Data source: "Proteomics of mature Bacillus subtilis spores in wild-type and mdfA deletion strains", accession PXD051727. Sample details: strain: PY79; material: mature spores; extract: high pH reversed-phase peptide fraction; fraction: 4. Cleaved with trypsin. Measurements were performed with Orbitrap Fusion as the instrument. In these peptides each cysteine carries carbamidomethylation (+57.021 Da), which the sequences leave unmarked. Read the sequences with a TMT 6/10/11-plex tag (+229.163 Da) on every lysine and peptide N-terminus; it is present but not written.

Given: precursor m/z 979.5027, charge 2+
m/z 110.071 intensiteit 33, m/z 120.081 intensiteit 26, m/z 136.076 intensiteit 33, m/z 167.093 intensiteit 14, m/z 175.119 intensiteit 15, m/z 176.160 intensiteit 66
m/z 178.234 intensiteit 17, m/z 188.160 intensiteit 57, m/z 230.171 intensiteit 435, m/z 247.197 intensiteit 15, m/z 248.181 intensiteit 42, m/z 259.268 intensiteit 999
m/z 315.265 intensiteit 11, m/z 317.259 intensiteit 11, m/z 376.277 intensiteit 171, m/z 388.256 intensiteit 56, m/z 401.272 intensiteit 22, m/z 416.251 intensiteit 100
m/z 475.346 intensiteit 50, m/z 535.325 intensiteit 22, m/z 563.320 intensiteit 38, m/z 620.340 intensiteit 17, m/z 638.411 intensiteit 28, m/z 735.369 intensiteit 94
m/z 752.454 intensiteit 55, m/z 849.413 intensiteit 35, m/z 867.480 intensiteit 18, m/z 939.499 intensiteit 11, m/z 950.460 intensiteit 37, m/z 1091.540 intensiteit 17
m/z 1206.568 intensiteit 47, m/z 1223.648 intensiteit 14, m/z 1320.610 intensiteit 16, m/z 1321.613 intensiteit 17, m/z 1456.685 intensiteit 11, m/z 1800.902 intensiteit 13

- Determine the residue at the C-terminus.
  The residue is lysine (K).

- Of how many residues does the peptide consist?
  A total of 12 residues.

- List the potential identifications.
  WFGDNELN(deam)NYVK
Posterior probability: 0.99

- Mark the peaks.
  * 376.277 = y1
* 475.346 = y2
* 638.411 = y3
* 752.454 = y4
* 867.480 = y5
* 1223.648 = y8
* 416.251 = b1
* 563.320 = b2
* 620.340 = b3
* 735.369 = b4
* 849.413 = b5
* 1091.540 = b7
* 1206.568 = b8
* 1320.610 = b9
* 388.256 = a1
* 535.325 = a2
* 120.081 = immonium F
* 136.076 = immonium Y
* 230.171 = intact tag
* 1321.613 = b9 M+1

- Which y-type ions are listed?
  y1, y2, y3, y4, y5 and y8.

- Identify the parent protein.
  Spore coat protein SA (cotSA, P46915), residues 232 to 243.